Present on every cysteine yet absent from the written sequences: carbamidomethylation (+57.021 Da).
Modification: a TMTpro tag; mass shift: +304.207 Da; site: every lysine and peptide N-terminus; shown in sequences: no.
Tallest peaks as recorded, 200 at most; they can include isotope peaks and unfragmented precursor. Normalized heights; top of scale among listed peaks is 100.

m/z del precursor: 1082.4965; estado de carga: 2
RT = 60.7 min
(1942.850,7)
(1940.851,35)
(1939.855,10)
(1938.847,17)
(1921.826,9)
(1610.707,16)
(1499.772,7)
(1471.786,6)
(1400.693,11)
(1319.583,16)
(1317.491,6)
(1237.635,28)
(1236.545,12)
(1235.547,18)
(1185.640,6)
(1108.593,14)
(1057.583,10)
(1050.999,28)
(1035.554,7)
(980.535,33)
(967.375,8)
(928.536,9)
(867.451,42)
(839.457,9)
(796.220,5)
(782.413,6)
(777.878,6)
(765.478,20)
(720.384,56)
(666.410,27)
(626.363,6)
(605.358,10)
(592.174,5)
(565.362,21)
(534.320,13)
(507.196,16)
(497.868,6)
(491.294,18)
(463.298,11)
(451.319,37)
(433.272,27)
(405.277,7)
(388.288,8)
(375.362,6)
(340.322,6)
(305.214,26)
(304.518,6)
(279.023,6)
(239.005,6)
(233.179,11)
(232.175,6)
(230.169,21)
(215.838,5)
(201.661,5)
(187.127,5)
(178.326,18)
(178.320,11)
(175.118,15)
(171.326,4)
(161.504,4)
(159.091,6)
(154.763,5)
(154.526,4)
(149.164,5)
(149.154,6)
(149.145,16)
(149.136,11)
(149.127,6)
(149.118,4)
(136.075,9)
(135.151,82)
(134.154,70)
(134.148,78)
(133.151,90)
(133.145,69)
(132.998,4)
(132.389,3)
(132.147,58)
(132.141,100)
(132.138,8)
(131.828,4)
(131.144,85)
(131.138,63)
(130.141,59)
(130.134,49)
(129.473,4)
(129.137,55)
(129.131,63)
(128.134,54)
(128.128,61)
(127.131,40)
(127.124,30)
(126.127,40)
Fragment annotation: 175.118 y1 +R | 507.196 y4 +GCD | 1235.547 y11 | 491.294 b1 +W | 782.413 b3 +YQ | 1035.554 b6-CH4SO | 463.298 a1 | 626.363 a2 | 136.075 immonium Y | 159.091 immonium W | 305.214 cleaved tag | 126.127 reporter | 127.124 reporter | 127.131 reporter | 128.128 reporter | 128.134 reporter | 129.131 reporter | 129.137 reporter | 130.134 reporter | 130.141 reporter | 131.138 reporter | 131.144 reporter | 132.138 reporter | 132.141 reporter | 132.147 reporter | 133.145 reporter | 133.151 reporter | 134.148 reporter | 134.154 reporter | 135.151 reporter | 1236.545 y11 isotope
Top candidate: WYQM(ox)GIVSWGEGCDR
Probability: 90%
PTMs: oxidation on M4
Theoretical neutral mass: 2162.9838 Da
Precursor error: -2.5 ppm
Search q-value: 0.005
Neutral mass: 2162.978 Da

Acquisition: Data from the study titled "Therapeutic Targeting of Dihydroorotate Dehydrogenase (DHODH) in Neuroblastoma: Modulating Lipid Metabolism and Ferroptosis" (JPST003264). Source species: Homo sapiens. Conditions of this sample: strain: SK-N-BE(2)C; material: cells; medium: DMEM with 10% fetal bovine serum; mixed conditions: Regorafenib vs DMSO vehicle, DHODH shRNA knockdown vs LacZ control; fraction: fraction 7. The peptides come from proteins digested with trypsin. Acquisition: HCD on Orbitrap Fusion Lumos.